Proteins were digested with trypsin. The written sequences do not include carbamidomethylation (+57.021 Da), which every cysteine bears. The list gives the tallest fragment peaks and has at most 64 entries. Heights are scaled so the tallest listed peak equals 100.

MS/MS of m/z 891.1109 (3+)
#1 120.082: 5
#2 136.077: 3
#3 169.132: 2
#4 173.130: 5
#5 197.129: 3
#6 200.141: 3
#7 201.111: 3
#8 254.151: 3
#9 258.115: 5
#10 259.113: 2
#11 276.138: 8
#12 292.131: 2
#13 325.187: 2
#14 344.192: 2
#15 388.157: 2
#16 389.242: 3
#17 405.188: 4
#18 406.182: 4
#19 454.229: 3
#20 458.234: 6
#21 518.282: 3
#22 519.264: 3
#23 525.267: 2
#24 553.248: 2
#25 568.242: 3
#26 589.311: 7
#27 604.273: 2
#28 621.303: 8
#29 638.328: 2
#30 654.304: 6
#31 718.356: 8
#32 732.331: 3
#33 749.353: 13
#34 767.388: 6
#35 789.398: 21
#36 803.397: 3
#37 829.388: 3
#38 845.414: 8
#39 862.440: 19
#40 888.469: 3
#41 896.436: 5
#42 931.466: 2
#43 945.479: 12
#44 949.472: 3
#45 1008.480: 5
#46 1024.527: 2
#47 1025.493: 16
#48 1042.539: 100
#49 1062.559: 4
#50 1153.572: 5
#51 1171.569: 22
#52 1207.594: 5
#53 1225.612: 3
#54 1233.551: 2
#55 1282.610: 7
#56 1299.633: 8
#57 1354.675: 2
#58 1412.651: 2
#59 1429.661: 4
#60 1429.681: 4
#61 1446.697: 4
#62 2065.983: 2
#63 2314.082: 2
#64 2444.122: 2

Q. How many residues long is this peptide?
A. Residues: 23.

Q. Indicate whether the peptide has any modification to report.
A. No.

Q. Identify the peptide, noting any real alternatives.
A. SIPVFNYQLYFQEPGVAEAELEK [high, 99%]

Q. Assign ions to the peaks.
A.
120.08 → F immonium
136.08 → Y immonium
169.13 → internal PV-CO
173.13 → a2
197.13 → internal PV
254.15 → internal PGV
325.19 → internal PGVA
344.19 → internal PVF
389.24 → y3
454.23 → internal PGVAE
458.23 → internal PVFN
518.28 → y4
589.31 → y5
621.30 → internal PVFNY
718.36 → y6
749.35 → internal PVFNYQ
789.40 → y7
803.40 → b7-H2O
888.47 → y8
931.47 → b8-H2O
945.48 → y9
949.47 → b8
1024.53 → y10-H2O
1025.49 → y10-NH3
1042.54 → y10
1062.56 → b9
1153.57 → y11-H2O
1171.57 → y11
1207.59 → b10-H2O
1225.61 → b10
1282.61 → y12-NH3
1299.63 → y12
1354.68 → b11-H2O
1429.68 → y13-NH3
1446.70 → y13
2065.98 → b18-NH3

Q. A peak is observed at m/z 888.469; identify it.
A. Identity of m/z 888.469: y8 - the last 8 residues (VAEAELEK), charge 1+.

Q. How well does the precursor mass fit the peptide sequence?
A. The computed m/z is 891.1145; the error is therefore -4.1 ppm.